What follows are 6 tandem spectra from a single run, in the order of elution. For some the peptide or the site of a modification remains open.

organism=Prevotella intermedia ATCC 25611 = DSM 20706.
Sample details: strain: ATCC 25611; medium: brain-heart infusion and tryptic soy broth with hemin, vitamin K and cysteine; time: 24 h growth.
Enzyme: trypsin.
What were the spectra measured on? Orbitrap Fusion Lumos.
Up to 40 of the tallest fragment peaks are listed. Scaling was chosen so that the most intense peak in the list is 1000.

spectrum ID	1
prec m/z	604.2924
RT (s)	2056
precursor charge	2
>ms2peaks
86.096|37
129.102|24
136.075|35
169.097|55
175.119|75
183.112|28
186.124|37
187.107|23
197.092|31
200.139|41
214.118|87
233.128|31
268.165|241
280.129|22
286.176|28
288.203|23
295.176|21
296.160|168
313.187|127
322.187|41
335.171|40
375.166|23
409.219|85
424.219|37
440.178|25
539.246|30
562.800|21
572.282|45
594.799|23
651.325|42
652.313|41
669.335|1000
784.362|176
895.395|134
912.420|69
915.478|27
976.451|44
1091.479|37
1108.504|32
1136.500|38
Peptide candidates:
1. VNVQ(-17.03)DPYSFR (confidence 0.65)
Peak assignments:
ion	m/z
immonium Y	136.08
y1	175.12
a2	186.12
b2-17	197.09
b2	214.12
b3-18	295.18
b3-17	296.16
b3	313.19
y2	322.19
y5^2+	335.17
y3	409.22
b4	424.22
int NVQ(-17.03)D	440.18
b5	539.25
y4	572.28
y5-18	651.33
y5-17	652.31
y5	669.34
y6	784.36
y7	895.40
y8-18	976.45
y9-17	1091.48
y9	1108.50

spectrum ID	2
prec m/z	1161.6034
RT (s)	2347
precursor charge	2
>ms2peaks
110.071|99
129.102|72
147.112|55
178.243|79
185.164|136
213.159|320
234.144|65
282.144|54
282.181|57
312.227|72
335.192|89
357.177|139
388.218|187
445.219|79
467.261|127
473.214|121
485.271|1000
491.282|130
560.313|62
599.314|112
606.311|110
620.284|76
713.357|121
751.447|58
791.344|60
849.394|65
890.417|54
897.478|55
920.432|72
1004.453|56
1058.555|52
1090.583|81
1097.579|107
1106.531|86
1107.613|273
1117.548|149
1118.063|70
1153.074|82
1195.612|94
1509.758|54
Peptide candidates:
1. VLVSTDGN(+0.98)NWKPLAINNPPSGK (confidence 0.40)
2. VLVSTDGNN(+0.98)WKPLAINNPPSGK (confidence 0.40)
Peak assignments for the first candidate:
ion	m/z
y1-18	129.10
y1	147.11
a2	185.16
b2	213.16
int PPS	282.14
int PLA	282.18
b3	312.23
y4	388.22
y5-18	467.26
y5	485.27
y6	599.31
y7	713.36
y9	897.48
y11-17	1090.58
y11	1107.61

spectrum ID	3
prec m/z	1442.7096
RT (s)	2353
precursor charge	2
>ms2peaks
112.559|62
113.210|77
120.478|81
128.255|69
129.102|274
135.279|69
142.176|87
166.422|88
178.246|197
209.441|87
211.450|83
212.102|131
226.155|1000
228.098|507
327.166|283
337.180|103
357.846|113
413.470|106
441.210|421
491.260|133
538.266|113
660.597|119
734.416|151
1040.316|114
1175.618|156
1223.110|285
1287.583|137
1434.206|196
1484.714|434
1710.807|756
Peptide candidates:
1. (+26.02)-SNVNPKPNPSLPEPTYSNTFNGTGGIR (confidence 0.40)
Peak assignments:
ion	m/z
int NP	212.10
int PK	226.16
b2	228.10
b3	327.17
b4	441.21
b5	538.27
prec-17^2+	1434.21
y14	1484.71
y16	1710.81

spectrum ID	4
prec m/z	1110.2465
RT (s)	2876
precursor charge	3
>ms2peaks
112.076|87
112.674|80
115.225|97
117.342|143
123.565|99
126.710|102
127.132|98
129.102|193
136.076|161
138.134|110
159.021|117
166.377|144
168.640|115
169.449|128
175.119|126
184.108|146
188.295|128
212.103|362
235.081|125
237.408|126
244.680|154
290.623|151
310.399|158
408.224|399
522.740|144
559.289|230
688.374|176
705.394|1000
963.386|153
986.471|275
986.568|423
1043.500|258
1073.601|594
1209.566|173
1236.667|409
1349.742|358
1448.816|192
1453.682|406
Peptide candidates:
1. FLHTLENMGPSPEPNLTVLYSPALPEGFKK with an M+2 precursor (confidence 0.90)
Peak assignments:
ion	m/z
y1-18	129.10
immonium Y	136.08
int PN-28	184.11
int PN	212.10
int PEGFK	559.29
y6-17	688.37
y6	705.39
b8	986.47
y9	986.57
b9	1043.50
y10	1073.60
b11-18	1209.57
y11	1236.67
y12	1349.74
y13	1448.82
b13	1453.68

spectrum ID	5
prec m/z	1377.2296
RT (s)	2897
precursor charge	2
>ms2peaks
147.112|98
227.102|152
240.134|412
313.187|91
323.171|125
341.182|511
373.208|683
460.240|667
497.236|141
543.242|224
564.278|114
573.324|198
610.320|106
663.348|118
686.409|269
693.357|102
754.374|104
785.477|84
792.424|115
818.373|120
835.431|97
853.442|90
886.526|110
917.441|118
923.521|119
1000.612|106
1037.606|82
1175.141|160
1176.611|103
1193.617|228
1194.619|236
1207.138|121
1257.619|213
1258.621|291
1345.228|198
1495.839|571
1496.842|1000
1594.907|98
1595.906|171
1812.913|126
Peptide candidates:
1. VNTPGSVSDMK(+43.01)VPENGVLTVLISPEK (confidence 0.30)
Peak assignments:
ion	m/z
y1	147.11
int PGSV	341.18
y3	373.21
y4	460.24
int PENGV	497.24
int PGSVSD	543.24
y5	573.32
int PENGVL	610.32
y6	686.41
y7	785.48
y8	886.53
b12	1258.62
y14	1495.84
y14 isotope	1496.84
y15	1594.91
y15 isotope	1595.91

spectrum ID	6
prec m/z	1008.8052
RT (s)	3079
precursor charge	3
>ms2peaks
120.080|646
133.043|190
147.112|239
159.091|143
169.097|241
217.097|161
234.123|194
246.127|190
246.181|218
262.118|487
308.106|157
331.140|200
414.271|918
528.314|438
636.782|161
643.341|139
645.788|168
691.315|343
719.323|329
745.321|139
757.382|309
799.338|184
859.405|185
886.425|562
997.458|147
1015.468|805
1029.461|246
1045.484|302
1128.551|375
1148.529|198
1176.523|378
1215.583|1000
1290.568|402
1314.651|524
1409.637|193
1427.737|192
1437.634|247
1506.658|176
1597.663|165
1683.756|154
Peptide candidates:
1. FNTN(+0.98)GRPAWMNFC(+57.02)IVSLEENDNPAVK (confidence 0.90)
Precursor error: +1.1 ppm
Peak assignments:
ion	m/z
immonium F	120.08
immonium C(cam)	133.04
y1	147.11
immonium W	159.09
int PA	169.10
a2	234.12
y2	246.18
b2	262.12
int FC(+57.02)	308.11
y4	414.27
y5	528.31
b11-18^2+	636.78
y6	643.34
b11^2+	645.79
b6	691.32
b12^2+	719.32
y7	757.38
b13^2+	799.34
b8	859.41
y8	886.43
y9-18	997.46
y9	1015.47
b9	1045.48
y10	1128.55
a10	1148.53
b10	1176.52
y11	1215.58
b11	1290.57
y12	1314.65
a12	1409.64
y13	1427.74
b12	1437.63
b13	1597.66